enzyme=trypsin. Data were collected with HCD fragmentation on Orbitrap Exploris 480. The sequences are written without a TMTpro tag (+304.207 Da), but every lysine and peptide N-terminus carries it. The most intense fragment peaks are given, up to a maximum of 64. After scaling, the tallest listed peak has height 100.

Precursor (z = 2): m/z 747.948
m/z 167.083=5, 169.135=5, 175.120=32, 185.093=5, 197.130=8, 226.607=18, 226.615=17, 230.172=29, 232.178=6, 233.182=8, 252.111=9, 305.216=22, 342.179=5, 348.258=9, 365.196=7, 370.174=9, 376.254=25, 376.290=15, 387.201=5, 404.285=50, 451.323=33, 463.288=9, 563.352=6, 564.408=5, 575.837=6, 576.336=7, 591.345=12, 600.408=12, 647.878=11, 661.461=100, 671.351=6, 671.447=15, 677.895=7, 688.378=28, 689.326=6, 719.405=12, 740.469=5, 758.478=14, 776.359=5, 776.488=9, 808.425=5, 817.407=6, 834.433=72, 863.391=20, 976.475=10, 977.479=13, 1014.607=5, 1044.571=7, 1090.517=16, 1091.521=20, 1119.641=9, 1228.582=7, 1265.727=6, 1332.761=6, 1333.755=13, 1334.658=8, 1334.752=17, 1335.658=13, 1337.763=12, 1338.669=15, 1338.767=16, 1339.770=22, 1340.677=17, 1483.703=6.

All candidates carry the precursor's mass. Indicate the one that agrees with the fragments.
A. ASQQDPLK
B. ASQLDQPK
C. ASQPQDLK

A: ASQQDPLK. Matching b and y ions: 11 for A, 6 for B and 7 for C.

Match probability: 0.99
Assignments:
451.323	y1 +K
564.408	y2 +L
661.461	y3 +P
776.488	y4 +D
1119.641	y7 +SQQ
376.254	b1 +A
463.288	b2 +S
591.345	b3 +Q
719.405	b4 +Q
834.433	b5 +D
1044.571	b7 +PL
758.478	y4-18
817.407	b5-17
348.258	a1
563.352	a3
305.216	cleaved tag